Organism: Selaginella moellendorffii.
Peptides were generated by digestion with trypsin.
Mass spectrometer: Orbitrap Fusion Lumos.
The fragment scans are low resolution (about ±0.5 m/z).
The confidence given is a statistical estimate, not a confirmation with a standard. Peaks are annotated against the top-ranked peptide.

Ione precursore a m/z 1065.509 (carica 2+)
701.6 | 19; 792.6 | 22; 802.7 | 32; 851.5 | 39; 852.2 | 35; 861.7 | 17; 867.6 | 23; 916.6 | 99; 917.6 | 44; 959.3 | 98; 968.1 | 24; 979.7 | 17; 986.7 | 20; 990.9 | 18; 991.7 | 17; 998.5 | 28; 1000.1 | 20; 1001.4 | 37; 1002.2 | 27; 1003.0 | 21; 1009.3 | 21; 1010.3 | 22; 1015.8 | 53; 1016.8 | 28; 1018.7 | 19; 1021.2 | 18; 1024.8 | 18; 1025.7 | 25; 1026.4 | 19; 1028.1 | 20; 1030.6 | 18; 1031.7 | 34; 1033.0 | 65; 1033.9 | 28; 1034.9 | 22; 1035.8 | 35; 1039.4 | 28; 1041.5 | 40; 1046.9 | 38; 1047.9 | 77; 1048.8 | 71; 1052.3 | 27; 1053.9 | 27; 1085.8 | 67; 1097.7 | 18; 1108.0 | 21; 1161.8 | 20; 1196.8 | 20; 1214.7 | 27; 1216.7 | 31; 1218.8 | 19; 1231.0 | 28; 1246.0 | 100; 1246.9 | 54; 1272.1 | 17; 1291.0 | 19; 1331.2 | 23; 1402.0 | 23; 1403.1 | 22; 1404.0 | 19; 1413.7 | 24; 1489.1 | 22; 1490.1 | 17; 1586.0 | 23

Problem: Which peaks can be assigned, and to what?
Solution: 1246.0 y11, 916.6 y8, 1246.9 y11 M+1, 1015.8 y9, 917.6 y8 M+1, 802.7 y7, 1016.8 y9 M+1, 1214.7 b11, 1402.0 y13, 867.6 b8-H2O, 1586.0 b15, 1403.1 y13 M+1, 1489.1 y14, 1196.8 b11-H2O, 986.7 b9, 1097.7 b10-H2O, 1490.1 y14 M+1

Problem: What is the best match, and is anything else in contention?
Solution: TYM[Oxidation]ETSGVTEVNTGVLEQR
Estimated confidence: 99%